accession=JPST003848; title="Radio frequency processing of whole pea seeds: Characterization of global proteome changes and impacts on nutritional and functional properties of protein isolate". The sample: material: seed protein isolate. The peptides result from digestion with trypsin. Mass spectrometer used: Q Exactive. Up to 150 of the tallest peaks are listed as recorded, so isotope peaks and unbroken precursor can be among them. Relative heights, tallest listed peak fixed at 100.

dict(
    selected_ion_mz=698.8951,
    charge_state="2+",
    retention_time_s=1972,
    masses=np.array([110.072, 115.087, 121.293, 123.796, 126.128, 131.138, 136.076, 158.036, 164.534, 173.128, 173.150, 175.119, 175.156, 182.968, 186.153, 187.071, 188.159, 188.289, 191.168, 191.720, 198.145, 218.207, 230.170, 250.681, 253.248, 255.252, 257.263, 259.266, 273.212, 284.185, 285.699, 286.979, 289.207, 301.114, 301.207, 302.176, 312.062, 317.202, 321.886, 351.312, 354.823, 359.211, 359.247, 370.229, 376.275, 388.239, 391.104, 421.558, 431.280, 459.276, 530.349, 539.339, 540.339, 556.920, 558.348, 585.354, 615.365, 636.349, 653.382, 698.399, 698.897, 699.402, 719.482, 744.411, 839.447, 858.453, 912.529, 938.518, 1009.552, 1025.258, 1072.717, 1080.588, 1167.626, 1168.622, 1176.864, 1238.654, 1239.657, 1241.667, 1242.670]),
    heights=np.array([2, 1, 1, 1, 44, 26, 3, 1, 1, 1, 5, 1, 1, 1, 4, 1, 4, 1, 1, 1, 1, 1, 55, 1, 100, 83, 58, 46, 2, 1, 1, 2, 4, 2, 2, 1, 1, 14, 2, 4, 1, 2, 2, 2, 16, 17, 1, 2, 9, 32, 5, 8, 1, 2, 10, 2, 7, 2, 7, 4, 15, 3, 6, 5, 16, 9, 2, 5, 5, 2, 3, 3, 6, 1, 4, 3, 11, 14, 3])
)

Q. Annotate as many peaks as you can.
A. reporter 126.128, reporter 131.138, imm. Y 136.076, cleaved tag 230.170, a1 289.207, internal GEN 301.114, b1 317.202, y1-NH3 359.247, b2-H2O 370.229, y1 376.275, b2 388.239, a3 431.280, b3 459.276, a4 530.349, y2 539.339, y2 isotope 540.339, b4 558.348, b5 615.365, y3 653.382, parent++ 698.897, parent++ isotope 699.402, b6 744.411, y5 839.447, b7 858.453, y6 938.518, y7 1009.552, y8 1080.588

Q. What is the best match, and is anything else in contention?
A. [+229.1629]-SAAVGENYK[+229.1629] (prob. 99%)

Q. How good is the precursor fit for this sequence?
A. The m/z should be 698.8955 in theory, so the error is -0.5 ppm.

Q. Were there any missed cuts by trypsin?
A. No.

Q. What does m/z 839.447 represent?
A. At m/z 839.447: y5, corresponding to the last 5 residues (GENYK), charge 1+.

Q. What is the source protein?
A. Superoxide dismutase copper chaperone (KIW84_042147, A0A9D5AQ83, Pisum sativum), residues 283 to 291.